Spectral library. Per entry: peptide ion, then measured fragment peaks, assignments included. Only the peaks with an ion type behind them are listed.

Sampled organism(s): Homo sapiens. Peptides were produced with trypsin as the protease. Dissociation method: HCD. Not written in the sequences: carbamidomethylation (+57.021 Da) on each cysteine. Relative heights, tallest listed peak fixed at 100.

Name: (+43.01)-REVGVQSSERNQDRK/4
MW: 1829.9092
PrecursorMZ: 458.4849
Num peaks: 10
129.102 17 y1-H2O
303.212 15 y2
408.722 38 y6^2
473.239 11 y7^2
485.246 100 b4
516.763 13 y8^2
560.277 84 y9^2
584.316 38 b5
615.796 49 y10-NH3^2
624.308 60 y10^2
Conf.: secure, 99%

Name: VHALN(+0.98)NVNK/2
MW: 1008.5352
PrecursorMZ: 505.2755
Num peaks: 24
110.071 54 imm H
129.102 73 y1-H2O
130.086 22 y1-NH3
147.113 25 y1
181.109 10 int HA-CO
209.104 22 int HA
209.140 38 a2
230.078 14 int N(+0.98)N
237.135 100 b2
244.130 12 y2-NH3
261.156 43 y2
308.172 39 b3
322.189 5 int HAL
329.147 6 int N(+0.98)NV
360.225 7 y3
393.262 6 a4
414.200 8 int ALN(+0.98)N
421.258 6 b4
437.215 8 int HALN(+0.98)
474.268 22 y4
589.295 22 y5
650.325 21 b6
702.380 16 y6
773.417 38 y7
Conf.: probable, 90%
Alternatives: VHALNN(+0.98)VNK [outside chance, 10%]